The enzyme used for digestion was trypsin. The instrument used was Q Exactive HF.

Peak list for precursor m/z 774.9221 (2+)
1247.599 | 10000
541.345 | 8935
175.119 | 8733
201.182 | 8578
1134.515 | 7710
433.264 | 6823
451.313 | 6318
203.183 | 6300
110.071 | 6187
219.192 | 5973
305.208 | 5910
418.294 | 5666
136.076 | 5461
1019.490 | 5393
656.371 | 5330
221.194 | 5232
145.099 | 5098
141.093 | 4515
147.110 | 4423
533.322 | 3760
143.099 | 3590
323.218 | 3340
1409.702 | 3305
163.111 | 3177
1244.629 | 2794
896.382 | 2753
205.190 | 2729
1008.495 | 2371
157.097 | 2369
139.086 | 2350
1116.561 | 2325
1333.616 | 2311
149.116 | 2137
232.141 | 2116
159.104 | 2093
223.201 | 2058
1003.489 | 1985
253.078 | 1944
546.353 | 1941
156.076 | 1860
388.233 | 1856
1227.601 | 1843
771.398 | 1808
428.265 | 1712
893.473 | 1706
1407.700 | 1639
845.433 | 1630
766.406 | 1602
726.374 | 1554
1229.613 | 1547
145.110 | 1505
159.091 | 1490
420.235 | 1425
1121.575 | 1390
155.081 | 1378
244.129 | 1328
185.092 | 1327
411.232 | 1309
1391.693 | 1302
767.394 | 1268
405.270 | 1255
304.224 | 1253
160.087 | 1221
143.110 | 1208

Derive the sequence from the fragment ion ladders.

The 2+ precursor ion, m/z 774.9221, has neutral mass 1547.830 Da.

Reading from the C-terminal end, the y series starts at water plus a proton (19.018):
y1 175.119: +156.101 = R
y2 232.141: +57.022 = G
y4 428.265: +196.124 = maybe P + V; order not shown
y5 541.345: +113.080 = L/I
y6 656.371: +115.026 = D
y7 771.398: +115.027 = a mass that would fit D
y9 1003.489: +232.091 = maybe M + T; order not shown
y10 1116.561: +113.072 = L/I
From the last y ion to the intact peptide (MH+): 432.28 = Q with the terminal +304.21

b-ion series, N-terminus onward, starting at 1.007 (a proton):
b1 433.264: +432.257 = Q with the terminal +304.21
b2 546.353: +113.089 = L/I
b? 893.473: +347.120 = a gap (residues unknown)
b? 1008.495: +115.022 = D
b? 1121.575: +113.080 = L/I

Putting the steps together: [iTRAQ8plex]-QL[gap 232.091][gap 115.027]DL[gap 196.124]GR. This is not a full sequence. Each L may be isoleucine.

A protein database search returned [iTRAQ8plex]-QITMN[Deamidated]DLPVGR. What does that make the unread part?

232.091 Da is TM, whose residues add up to 232.088.
115.027 Da is N[Deamidated], whose residues add up to 115.027.
196.124 Da is PV, whose residues add up to 196.121.
Peptide mass: 1547.828 Da (calculated).

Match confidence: 99%
Fragment ions: 175.119 -> y1, 232.141 -> y2, 405.270 -> a1, 411.232 -> y4-NH3, 428.265 -> y4, 433.264 -> b1, 541.345 -> y5, 546.353 -> b2, 656.371 -> y6, 766.406 -> prec-NH3 2+, 771.398 -> y7, 893.473 -> b5, 1003.489 -> y9, 1008.495 -> b6, 1116.561 -> y10, 1121.575 -> b7